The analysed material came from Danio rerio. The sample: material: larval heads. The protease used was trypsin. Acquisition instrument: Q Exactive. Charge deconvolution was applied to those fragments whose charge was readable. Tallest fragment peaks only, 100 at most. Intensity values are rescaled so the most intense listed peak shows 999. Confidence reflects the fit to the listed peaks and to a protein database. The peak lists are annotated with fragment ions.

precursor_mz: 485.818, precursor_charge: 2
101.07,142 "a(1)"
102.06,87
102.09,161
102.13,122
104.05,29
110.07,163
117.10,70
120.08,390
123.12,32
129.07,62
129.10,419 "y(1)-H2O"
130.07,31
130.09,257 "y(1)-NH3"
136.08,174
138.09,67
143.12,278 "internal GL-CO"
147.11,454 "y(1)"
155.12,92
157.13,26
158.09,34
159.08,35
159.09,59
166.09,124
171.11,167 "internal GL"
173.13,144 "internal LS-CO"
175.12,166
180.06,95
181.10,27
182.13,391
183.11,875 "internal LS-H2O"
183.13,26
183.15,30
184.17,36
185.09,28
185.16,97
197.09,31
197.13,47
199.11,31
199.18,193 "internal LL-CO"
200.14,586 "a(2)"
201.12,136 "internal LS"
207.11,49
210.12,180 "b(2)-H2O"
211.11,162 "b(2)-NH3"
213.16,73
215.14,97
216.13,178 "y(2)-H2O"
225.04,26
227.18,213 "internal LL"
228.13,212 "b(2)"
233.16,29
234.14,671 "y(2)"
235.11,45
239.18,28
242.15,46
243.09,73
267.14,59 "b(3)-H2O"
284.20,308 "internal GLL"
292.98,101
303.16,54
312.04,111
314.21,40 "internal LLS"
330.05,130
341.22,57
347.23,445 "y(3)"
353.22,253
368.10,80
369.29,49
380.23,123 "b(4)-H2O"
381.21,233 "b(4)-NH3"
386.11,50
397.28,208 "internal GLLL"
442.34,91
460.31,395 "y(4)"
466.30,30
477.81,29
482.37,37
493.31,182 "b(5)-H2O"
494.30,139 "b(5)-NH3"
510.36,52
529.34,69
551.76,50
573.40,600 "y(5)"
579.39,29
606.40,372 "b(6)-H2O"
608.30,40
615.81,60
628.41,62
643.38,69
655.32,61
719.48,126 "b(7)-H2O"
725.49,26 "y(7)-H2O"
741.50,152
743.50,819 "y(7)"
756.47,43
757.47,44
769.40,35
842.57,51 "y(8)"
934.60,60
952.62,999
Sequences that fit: {"QVGLLLLSK": 0.99}
Mods: none; Calculated mass: 969.6223 Da; Matched intensity: 61%; Protein: Importin-4 isoform X1 (ipo4, A0AC58IRC5); Protein's organism: Danio rerio; Measured neutral mass: 969.621 Da; Order not fixed by the main ion series: G3-L4